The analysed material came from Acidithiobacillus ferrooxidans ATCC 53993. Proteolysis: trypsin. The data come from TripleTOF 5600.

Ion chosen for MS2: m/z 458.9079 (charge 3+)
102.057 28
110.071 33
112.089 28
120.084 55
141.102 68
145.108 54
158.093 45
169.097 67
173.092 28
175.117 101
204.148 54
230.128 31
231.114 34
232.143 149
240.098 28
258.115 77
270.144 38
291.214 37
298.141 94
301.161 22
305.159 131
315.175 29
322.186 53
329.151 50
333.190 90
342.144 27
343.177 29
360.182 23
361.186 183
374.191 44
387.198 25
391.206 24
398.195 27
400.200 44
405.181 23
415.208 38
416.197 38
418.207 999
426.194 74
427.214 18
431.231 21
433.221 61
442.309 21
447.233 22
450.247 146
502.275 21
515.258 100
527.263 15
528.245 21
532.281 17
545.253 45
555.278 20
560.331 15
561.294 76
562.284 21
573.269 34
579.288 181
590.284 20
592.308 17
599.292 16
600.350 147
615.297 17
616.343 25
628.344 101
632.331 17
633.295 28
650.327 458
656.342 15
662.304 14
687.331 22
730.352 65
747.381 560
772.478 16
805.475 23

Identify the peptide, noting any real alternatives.
[iTRAQ4plex]-SEGPIPAEQFR, near certain

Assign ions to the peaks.
imm(R-NH3) at 112.089; imm(F) at 120.084; PA-CO internal at 141.102; whole tag at 145.108; y1-NH3 at 158.093; PA internal at 169.097; y1 at 175.117; a1 at 204.148; b1 at 232.143; PAE internal at 298.141; y2-NH3 at 305.159; y2 at 322.186; a2 at 333.190; b2-H2O at 343.177; b2 at 361.186; y6^2 at 374.191; b3-H2O at 400.200; EQF internal at 405.181; b3 at 418.207; y3-NH3 at 433.221; y3 at 450.247; b4 at 515.258; PAEQF internal at 573.269; y4 at 579.288; a5 at 600.350; b5 at 628.344; y5-NH3 at 633.295; y5 at 650.327; y6-NH3 at 730.352; y6 at 747.381

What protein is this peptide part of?
30S ribosomal protein S1 (DN052_02460, A0A2W1K5E4), residues 53 to 63 (not unique: other genes encoding it, 1).

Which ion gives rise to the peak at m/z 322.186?
m/z 322.186 is y2: the last 2 residues (FR), charge 1+.

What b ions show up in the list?
b1, b2, b3, b4 and b5.